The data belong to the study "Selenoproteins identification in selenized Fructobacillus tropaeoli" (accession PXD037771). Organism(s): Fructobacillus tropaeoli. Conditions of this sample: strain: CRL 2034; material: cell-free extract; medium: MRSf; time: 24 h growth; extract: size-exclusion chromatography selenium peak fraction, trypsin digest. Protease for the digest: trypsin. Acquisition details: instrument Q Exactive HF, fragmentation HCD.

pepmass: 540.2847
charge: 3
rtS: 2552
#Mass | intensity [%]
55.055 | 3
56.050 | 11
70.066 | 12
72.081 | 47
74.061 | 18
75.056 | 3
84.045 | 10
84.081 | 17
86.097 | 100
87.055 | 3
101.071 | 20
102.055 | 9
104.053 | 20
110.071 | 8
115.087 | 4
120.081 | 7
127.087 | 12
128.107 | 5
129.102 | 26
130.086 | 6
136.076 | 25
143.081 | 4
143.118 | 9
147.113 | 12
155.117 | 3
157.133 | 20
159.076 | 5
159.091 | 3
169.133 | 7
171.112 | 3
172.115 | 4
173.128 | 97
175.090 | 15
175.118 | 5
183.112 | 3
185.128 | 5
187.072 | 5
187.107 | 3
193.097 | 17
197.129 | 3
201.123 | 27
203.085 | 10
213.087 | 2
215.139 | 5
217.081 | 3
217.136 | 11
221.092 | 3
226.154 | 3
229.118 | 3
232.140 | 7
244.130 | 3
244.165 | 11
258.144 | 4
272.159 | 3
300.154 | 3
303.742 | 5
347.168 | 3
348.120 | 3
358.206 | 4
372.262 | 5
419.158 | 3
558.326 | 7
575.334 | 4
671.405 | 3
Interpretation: TVAMTDVTELADKPK (99%)
Modified residues: none
Chemical formula: C69H119N17O25S
Calculated monoisotopic mass: 1617.8284 Da
Intensity explained: 72%
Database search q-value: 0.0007
Protein match: DNA-directed RNA polymerase subunit beta' (rpoC, A0A3F3H2A3)
Location: 658-672
Fragment assignments: 86.10 immonium L/I; 173.13 a2; 72.08 immonium V; 201.12 b2; 129.10 y1-H2O; 157.13 internal LA-CO; 104.05 immonium M; 74.06 y1 2+; 84.08 immonium K-NH3; 175.09 internal AM-CO; 70.07 immonium P; 147.11 y1; 244.17 y2; 203.09 internal AM; 84.05 immonium E-H2O; 143.12 internal VA-CO; 102.06 immonium E; 558.33 y5; 130.09 y1-NH3; 159.08 internal AD-CO; 185.13 internal LA; 372.26 y3; 187.07 internal AD; 183.11 b2-H2O; 272.16 b3; 300.15 internal LAD; 419.16 internal AMTD; 171.11 internal VA; 671.41 y6; 217.08 internal TD; 226.15 y2-H2O; 244.13 internal DK; 348.12 internal MTD